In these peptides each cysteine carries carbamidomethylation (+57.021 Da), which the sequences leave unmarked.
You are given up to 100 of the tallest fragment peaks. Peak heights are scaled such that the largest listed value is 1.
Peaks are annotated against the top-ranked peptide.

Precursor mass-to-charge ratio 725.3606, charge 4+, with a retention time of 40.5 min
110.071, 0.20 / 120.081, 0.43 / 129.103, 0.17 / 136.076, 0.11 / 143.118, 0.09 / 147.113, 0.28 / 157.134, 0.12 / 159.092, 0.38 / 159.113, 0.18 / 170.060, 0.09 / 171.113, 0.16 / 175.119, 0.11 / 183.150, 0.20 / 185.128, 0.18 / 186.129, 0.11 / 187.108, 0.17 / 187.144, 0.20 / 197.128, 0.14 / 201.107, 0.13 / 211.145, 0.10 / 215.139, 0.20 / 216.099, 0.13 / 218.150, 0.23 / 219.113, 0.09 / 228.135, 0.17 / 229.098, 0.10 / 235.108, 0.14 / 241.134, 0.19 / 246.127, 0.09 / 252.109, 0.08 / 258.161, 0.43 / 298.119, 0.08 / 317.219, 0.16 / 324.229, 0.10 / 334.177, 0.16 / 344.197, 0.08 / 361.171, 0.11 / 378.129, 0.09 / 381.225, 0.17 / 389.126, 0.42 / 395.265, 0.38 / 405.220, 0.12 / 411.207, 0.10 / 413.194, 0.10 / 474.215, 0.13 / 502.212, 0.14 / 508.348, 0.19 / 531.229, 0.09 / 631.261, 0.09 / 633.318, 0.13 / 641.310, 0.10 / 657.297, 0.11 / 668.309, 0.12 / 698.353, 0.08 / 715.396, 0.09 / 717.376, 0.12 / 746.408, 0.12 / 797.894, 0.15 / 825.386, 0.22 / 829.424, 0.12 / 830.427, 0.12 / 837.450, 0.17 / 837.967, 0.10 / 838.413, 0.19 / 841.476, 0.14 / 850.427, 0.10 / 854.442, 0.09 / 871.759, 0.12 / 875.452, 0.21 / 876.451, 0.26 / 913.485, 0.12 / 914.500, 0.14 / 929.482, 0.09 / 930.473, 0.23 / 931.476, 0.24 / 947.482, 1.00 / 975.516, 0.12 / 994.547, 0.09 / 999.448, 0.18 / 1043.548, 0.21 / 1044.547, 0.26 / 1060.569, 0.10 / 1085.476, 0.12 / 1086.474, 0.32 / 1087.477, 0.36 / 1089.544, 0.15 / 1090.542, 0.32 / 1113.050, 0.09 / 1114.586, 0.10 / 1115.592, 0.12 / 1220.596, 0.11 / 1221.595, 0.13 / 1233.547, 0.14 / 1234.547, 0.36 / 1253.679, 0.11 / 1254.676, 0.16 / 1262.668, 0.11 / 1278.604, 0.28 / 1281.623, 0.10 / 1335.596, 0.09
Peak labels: 258.161 = a2, 120.081 = immonium F, 159.092 = immonium W, 1278.604 = y23²⁺, 147.113 = y1, 218.150 = y2, 110.071 = immonium H, 159.113 = y3²⁺, 129.103 = y1-H2O, 317.219 = y3, 797.894 = y15²⁺, 975.516 = y18-H2O²⁺, 871.759 = y24³⁺, 717.376 = y7, 1281.623 = y12, 641.310 = y12²⁺, 854.442 = y16²⁺, 1113.050 = y20²⁺, 252.109 = int GGH
Rank 1: WVGGHHPCFIIAEIGQNHQGDLDVAK 0.90
Calculated monoisotopic mass: 2897.4031 Da | Cleavages seen: 10 of 25 | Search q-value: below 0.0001 | Organism: Bos taurus | Order not fixed by the main ion series: W1-V2, G4-H6, P7-I10, A12-I14, G15-Q19, G20-D23

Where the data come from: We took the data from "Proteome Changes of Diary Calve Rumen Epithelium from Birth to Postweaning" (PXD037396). The biological source of the sample is Bos taurus. The protease used was trypsin. Data were collected with HCD fragmentation on Q Exactive HF.